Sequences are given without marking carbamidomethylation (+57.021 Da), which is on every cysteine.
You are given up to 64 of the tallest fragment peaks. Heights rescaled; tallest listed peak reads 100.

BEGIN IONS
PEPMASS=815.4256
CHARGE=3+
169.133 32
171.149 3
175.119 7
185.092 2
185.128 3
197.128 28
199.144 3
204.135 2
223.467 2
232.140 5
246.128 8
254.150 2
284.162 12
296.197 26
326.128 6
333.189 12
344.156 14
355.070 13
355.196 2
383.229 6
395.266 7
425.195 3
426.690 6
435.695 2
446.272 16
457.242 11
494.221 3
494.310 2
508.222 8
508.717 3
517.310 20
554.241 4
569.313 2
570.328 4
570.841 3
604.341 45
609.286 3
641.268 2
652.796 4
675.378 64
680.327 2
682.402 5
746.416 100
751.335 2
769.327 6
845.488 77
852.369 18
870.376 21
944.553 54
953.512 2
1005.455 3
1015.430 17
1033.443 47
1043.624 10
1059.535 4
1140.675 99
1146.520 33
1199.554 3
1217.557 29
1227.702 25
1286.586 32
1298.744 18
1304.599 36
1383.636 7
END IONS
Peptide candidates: {"MGHVESQTYLASPVVVAASAITGR": "99%"}
Mods: none; Calculated monoisotopic mass: 2443.2529 Da; Precursor mass error: +0.8 ppm; Matched intensity: 92%; Measured neutral mass: 2443.255 Da
Identified fragments:
175.119 → y1
232.140 → y2
333.189 → y3
446.272 → y4
517.310 → y5
604.341 → y6
675.378 → y7
746.416 → y8
845.488 → y9
944.553 → y10
1043.624 → y11
1140.675 → y12
570.841 → y12^2
1227.702 → y13
1298.744 → y14
326.128 → b3
425.195 → b4
554.241 → b5
641.268 → b6
769.327 → b7
870.376 → b8
435.695 → b8^2
1033.443 → b9
1146.520 → b10
1217.557 → b11
609.286 → b11^2
1304.599 → b12
652.796 → b12^2
852.369 → b8-18
426.690 → b8-18^2
1015.430 → b9-18
508.222 → b9-18^2
508.717 → b9-17^2
1199.554 → b11-18
1286.586 → b12-18
1383.636 → b13-18
169.133 → int. PV-28
171.149 → int. VV-28
185.092 → int. SP
185.128 → int. LA
197.128 → int. PV
199.144 → int. VV
284.162 → int. SPV
296.197 → int. PVV
355.196 → int. ASPV
383.229 → int. SPVV
395.266 → int. PVVV

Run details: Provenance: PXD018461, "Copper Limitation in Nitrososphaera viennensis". Sample species: Nitrososphaera viennensis EN76. Sample details: strain: EN76; material: cells; treatment: copper limitation (TETA chelator); time: 13 days; extract: TRIzol protein extract. Cleaved with trypsin. Instrument = Q Exactive Plus. Multiply charged fragments may be listed at their singly charged m/z, since the data were charge-deconvoluted.